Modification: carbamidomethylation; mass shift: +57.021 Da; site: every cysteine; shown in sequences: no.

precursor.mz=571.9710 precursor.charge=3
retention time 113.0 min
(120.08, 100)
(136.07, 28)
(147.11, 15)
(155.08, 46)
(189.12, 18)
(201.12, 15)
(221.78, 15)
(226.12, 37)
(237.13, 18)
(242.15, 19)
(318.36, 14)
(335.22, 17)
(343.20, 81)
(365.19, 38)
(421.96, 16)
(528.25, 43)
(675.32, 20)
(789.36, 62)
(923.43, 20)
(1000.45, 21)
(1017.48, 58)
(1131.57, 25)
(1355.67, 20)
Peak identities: 189.12 is y2; 343.20 is y4; 237.13 is b2; 365.19 is b3; 528.25 is b4; 675.32 is b5; 789.36 is b6; 1017.48 is b8; 1000.45 is b8-NH3; 155.08 is int. PG; 226.12 is int. QP; 242.15 is int. IQ; 120.08 is F immonium; 136.07 is Y immonium
Best match: VHQYFNVELIQPGAV [0.99]
Modifications: none | Elemental formula: C80H120N20O22 | Calculated mass: 1712.8886 Da | Matched intensity: 79% | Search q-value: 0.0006 | From protein: Complement C3 (C3, P01024) | Protein positions: 1463-1477 | Species: Homo sapiens | Measured neutral mass: 1712.891 Da | Specificity: one end was not made by the enzyme

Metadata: The biological source of the sample is Homo sapiens. Recorded for this sample: material: L-PRF conditioned medium; extract: conditioned medium, 3 kDa ultrafiltration. Protein cleavage by trypsin. Acquisition details: instrument LTQ Orbitrap Elite, fragmentation HCD.